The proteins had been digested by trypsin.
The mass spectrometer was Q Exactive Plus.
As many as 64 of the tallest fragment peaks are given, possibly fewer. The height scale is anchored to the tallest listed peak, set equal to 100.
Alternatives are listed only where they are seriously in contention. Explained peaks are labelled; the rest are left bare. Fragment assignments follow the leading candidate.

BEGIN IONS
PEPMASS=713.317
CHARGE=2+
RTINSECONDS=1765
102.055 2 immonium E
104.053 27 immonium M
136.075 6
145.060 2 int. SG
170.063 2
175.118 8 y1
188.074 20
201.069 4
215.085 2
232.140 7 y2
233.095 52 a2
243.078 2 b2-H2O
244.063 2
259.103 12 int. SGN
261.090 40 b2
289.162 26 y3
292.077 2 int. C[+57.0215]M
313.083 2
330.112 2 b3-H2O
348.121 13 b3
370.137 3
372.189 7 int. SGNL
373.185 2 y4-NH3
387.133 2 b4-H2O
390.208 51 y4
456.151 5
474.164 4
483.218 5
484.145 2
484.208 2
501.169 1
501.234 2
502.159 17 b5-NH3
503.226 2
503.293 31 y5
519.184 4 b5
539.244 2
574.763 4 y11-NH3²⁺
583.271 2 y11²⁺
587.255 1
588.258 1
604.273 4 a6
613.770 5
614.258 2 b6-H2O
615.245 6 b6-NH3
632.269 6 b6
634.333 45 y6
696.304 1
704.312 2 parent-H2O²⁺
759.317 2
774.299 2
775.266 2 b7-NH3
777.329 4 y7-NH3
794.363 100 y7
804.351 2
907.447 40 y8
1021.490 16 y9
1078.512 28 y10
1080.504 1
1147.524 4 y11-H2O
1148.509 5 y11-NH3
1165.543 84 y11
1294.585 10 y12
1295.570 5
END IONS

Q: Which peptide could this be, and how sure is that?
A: MESGNLC[+57.0215]MITGGR (near certain)

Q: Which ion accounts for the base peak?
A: At m/z 794.363 the ion is y7, which denotes the last 7 residues (CMITGGR), charge 1+.